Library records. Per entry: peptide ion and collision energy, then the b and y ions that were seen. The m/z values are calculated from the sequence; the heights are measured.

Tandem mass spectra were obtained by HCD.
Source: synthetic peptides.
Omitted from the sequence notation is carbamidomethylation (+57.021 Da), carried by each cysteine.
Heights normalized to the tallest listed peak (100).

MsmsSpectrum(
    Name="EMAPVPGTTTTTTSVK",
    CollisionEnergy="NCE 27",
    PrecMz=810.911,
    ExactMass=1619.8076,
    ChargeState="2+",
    productMz=[147.113, 246.181, 261.090, 332.127, 333.213, 429.180, 434.261, 528.249, 535.309, 547.290, 596.825, 636.356, 645.351, 680.870, 737.404, 746.390, 783.371, 838.452, 939.499, 996.521, 1093.573, 1187.561, 1192.642, 1289.695, 1360.732],
    intensity=[1, 1, 10, 8, 1, 4, 1, 10, 1, 61, 2, 2, 14, 12, 2, 1, 1, 3, 2, 4, 100, 1, 4, 20, 2],
    assignment=["y1", "y2", "b2", "b3", "y3", "b4", "y4", "b5", "y5", "y11++", "y12++", "y6", "y13++", "y14++", "y7", "y15++", "b8", "y8", "y9", "y10", "y11", "b12", "y12", "y13", "y14"]
)

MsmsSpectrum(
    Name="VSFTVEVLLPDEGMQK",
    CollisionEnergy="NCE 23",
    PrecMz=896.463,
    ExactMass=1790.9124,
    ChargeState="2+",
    productMz=[147.113, 187.108, 275.171, 406.212, 435.224, 463.233, 534.292, 592.276, 663.335, 707.303, 762.403, 804.356, 875.487, 917.440, 988.571, 1030.524, 1129.592, 1258.635, 1357.703, 1458.751, 1517.756, 1645.814],
    intensity=[1, 1, 2, 1, 9, 5, 6, 4, 11, 2, 11, 100, 19, 57, 16, 42, 19, 38, 8, 4, 1, 1],
    assignment=["y1", "b2", "y2", "y3", "b4", "y4", "b5", "y5", "b6", "y6", "b7", "y7", "b8", "y8", "b9", "y9", "y10", "y11", "y12", "y13", "b14", "b15"]
)

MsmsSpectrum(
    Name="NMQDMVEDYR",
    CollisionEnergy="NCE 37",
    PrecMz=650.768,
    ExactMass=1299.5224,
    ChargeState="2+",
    productMz=[175.119, 246.091, 338.182, 374.149, 453.209, 489.176, 582.252, 681.320, 812.361, 927.388, 1055.446],
    intensity=[24, 9, 100, 5, 11, 3, 17, 13, 28, 32, 20],
    assignment=["y1", "b2", "y2", "b3", "y3", "b4", "y4", "y5", "y6", "y7", "y8"]
)

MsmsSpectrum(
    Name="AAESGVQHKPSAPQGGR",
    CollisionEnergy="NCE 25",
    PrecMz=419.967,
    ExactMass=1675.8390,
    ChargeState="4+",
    productMz=[143.081, 175.119, 232.140, 257.640, 272.124, 289.162, 293.159, 385.201, 388.207, 417.220, 421.230, 440.237, 449.249, 463.569, 469.248, 503.259, 512.262, 514.273, 517.778, 535.941, 546.775, 581.807, 582.294, 585.310, 631.342, 659.852, 672.342, 703.368, 767.890, 769.395],
    intensity=[35, 2, 2, 52, 3, 28, 1, 12, 1, 16, 4, 13, 6, 7, 59, 1, 100, 27, 11, 75, 4, 9, 9, 4, 4, 12, 2, 27, 2, 15],
    assignment=["b2", "y1", "y2", "y5++", "b3", "y3", "y6++", "y8++", "y11+++", "y4", "y12+++", "y13+++", "y9++", "b14+++", "y14+++", "b10++", "y15+++", "y5", "y10++", "y16+++", "b11++", "y11++", "b12++", "y6", "y12++", "y13++", "y7", "y14++", "y15++", "y8"]
)

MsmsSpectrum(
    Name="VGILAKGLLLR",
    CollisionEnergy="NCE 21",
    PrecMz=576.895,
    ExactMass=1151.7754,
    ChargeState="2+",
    productMz=[175.119, 270.181, 288.203, 383.265, 401.287, 442.308, 454.302, 498.850, 527.361, 571.393, 582.397, 699.488, 770.525, 883.609, 978.671],
    intensity=[19, 33, 8, 17, 5, 53, 37, 25, 45, 100, 22, 46, 68, 26, 17],
    assignment=["y1", "b3", "y2", "b4", "y3", "y8++", "b5", "y9++", "y10++", "y5", "b6", "y6", "y7", "y8", "b10"]
)

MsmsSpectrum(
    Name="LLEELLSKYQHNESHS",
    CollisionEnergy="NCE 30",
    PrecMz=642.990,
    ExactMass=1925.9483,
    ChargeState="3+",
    productMz=[106.050, 227.175, 243.109, 330.141, 355.646, 356.218, 459.183, 485.261, 501.207, 565.255, 573.226, 598.345, 608.771, 665.313, 710.285, 721.855, 786.376, 799.415, 838.344, 850.897, 907.439, 1001.407, 1129.502, 1216.534, 1329.618],
    intensity=[4, 56, 16, 13, 7, 14, 4, 21, 3, 11, 11, 8, 34, 43, 16, 30, 47, 8, 5, 100, 24, 12, 4, 7, 4],
    assignment=["y1", "b2", "y2", "y3", "y6++", "b3", "y4", "b4", "y8++", "y9++", "y5", "b5", "y10++", "y11++", "y6", "y12++", "y13++", "b13++", "y7", "y14++", "y15++", "y8", "y9", "y10", "y11"]
)

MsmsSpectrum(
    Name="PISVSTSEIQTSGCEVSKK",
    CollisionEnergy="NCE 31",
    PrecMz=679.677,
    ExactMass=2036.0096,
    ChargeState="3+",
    productMz=[147.113, 211.144, 275.208, 298.176, 362.240, 397.245, 404.205, 447.721, 461.308, 484.277, 498.245, 585.324, 590.351, 618.816, 683.338, 726.854, 750.381, 777.377, 801.399, 807.403, 820.893, 870.428, 894.435, 913.944, 970.486, 995.483, 1123.541, 1236.625, 1452.700],
    intensity=[16, 48, 9, 24, 20, 8, 5, 10, 10, 6, 13, 9, 5, 6, 5, 8, 9, 12, 44, 31, 43, 14, 47, 100, 20, 66, 35, 17, 6],
    assignment=["y1", "b2", "y2", "b3", "y3", "b4", "y7++", "y8++", "y4", "b5", "y9++", "b6", "y5", "y11++", "y12++", "y13++", "y6", "y14++", "b8", "y7", "y15++", "y16++", "y8", "y17++", "y18++", "y9", "y10", "y11", "y13"]
)

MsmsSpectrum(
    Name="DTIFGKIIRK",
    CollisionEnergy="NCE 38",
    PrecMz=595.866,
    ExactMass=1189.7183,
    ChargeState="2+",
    productMz=[147.113, 217.082, 303.214, 329.242, 330.166, 357.753, 416.298, 431.287, 487.829, 529.382, 538.353, 657.477, 714.498, 861.567, 974.651],
    intensity=[16, 32, 6, 3, 6, 7, 10, 20, 6, 29, 2, 13, 83, 100, 16],
    assignment=["y1", "b2", "y2", "y5++", "b3", "y6++", "y3", "y7++", "y8++", "y4", "y9++", "y5", "y6", "y7", "y8"]
)

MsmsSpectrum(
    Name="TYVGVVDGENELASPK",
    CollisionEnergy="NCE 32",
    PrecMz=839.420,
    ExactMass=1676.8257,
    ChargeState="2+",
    productMz=[147.113, 244.166, 265.118, 331.198, 364.187, 402.235, 421.208, 515.319, 520.277, 579.786, 619.345, 629.320, 644.361, 707.365, 734.372, 758.404, 887.447, 920.436, 944.468, 1059.495, 1158.564, 1163.521, 1257.632, 1314.654, 1413.722],
    intensity=[3, 20, 100, 26, 13, 12, 28, 11, 12, 2, 2, 1, 4, 2, 1, 9, 4, 1, 33, 52, 61, 1, 9, 42, 13],
    assignment=["y1", "y2", "b2", "y3", "b3", "y4", "b4", "y5", "b5", "y11++", "b6", "y12++", "y6", "y14++", "b7", "y7", "y8", "b9", "y9", "y10", "y11", "b11", "y12", "y13", "y14"]
)